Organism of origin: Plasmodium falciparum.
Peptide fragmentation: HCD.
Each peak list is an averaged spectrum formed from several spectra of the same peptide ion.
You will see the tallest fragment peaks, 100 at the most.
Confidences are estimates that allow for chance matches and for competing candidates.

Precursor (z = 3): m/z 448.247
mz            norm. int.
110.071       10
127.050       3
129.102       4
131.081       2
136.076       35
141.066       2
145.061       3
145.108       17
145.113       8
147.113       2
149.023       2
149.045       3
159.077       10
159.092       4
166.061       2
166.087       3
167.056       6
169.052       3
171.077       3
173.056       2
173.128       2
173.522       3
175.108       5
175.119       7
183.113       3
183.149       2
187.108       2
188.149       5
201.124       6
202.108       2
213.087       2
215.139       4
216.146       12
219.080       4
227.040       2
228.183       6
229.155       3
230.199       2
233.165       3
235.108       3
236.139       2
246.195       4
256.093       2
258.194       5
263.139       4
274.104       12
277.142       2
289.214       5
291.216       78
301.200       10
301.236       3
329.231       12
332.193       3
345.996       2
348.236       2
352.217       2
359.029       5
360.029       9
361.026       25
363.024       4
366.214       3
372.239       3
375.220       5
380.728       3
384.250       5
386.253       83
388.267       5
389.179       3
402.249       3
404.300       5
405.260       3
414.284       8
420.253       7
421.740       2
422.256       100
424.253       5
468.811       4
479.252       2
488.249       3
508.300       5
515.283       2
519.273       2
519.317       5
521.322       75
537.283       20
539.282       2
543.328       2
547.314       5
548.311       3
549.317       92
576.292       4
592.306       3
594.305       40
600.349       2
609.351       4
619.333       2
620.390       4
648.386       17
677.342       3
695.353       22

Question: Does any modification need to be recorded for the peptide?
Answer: Yes, an iTRAQ 4-plex tag on the N-terminus and an iTRAQ 4-plex tag on K10.

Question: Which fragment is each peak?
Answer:
mz,ion
131.081,int TG-28
136.076,Imm-Y
141.066,int TG-18
145.061,int GD-28
145.108,whole tag
159.077,int TG
173.056,int GD
173.128,int VT-28
183.113,int VT-18
201.124,int VT
216.146,b1
256.093,int TGD-18
263.139,int YV
274.104,int TGD
291.216,y1
301.236,a2
329.231,b2
386.253,b3
422.256,y2
479.252,y7(2+)
519.273,y3-18
521.322,a4
537.283,y3
549.317,b4
576.292,y4-18
594.305,y4
620.390,a5
648.386,b5
677.342,y5-18
695.353,y5

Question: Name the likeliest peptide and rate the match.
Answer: [iTRAQ4plex]-ALGYVTGDMK[iTRAQ4plex]
Probability: 0.99

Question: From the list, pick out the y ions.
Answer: y1, y2, y3, y4, y5 and y7.

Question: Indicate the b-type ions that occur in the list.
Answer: b1, b2, b3, b4 and b5.